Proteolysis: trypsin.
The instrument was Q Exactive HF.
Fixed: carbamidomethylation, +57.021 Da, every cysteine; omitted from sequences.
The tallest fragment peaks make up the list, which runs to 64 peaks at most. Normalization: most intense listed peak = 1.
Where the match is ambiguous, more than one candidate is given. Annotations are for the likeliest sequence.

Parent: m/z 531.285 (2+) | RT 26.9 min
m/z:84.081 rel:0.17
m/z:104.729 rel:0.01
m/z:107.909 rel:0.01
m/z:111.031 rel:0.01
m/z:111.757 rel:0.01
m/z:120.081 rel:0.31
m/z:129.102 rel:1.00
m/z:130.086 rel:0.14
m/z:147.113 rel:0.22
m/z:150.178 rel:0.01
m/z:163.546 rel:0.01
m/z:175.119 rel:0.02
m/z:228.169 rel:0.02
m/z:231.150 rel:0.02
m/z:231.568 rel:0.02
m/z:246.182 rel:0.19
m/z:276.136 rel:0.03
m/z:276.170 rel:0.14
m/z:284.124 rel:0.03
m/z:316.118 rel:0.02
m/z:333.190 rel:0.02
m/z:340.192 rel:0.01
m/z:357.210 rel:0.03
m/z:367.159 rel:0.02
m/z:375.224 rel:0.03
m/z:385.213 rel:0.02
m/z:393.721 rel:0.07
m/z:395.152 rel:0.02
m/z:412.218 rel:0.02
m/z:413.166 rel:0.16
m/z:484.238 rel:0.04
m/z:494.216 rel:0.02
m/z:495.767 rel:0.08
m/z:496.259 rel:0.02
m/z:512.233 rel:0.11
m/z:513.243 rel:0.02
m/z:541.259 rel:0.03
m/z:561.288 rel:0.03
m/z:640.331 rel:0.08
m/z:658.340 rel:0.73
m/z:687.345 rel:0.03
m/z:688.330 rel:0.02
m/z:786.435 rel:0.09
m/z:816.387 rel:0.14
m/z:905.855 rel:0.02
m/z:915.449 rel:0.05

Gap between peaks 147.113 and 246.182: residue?
Taking the difference yields 99.069, in agreement with valine (V), residue mass 99.068.

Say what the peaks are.
y1 147.113
y2 246.182
y3 375.224
y5 561.288
y6 658.340
y7 786.435
y7^2 393.721
y9^2 495.767
b3 276.136
b7 687.345
b8 816.387
b9 915.449
y1-H2O 129.102
y1-NH3 130.086
y2-H2O 228.169
y3-H2O 357.210
y6-H2O 640.331
internal FK 276.170
internal PGE 284.124
internal GFK 333.190
internal KPGE 412.218
internal PGEE 413.166
internal PGEEV 512.233
Imm-K-NH3 84.081
Imm-F 120.081

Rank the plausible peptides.
AGFKPGEEVK, probability 0.99